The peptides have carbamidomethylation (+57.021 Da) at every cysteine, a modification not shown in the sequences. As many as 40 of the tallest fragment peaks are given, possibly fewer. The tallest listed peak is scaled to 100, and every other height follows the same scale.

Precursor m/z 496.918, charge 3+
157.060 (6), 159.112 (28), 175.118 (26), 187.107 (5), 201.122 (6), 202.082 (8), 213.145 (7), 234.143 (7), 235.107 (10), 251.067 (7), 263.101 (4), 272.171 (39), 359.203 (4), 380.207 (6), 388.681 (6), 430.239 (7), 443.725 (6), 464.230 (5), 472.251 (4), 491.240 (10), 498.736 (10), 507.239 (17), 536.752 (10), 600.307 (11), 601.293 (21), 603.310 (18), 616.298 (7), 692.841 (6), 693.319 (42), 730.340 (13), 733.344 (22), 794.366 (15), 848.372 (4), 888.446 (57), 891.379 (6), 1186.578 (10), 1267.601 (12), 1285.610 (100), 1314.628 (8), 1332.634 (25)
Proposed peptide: SVEREERGELER
Confidence: 0.99
Theoretical neutral mass: 1487.7328 Da | Share of listed intensity explained: 52% | Protein: Utrophin (UTRN, P46939) | Species: Homo sapiens | Precursor neutral mass: 1487.732 Da
Ions assigned: 159.112 a2 | 175.118 y1 | 187.107 b2 | 380.207 y6++ | 443.725 b7++ | 472.251 b4 | 491.240 precursor-NH3+++ | 536.752 b9++ | 601.293 b5 | 603.310 y5 | 692.841 y11-NH3++ | 730.340 b6 | 888.446 y7 | 1285.610 y10-NH3 | 1314.628 b11

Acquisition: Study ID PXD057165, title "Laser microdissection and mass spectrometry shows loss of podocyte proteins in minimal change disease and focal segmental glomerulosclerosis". organism=Homo sapiens. Experimental condition: material: kidney glomeruli (laser-microdissected, FFPE biopsy); clinical group: membranous nephropathy. Protease: trypsin. Run on Q Exactive.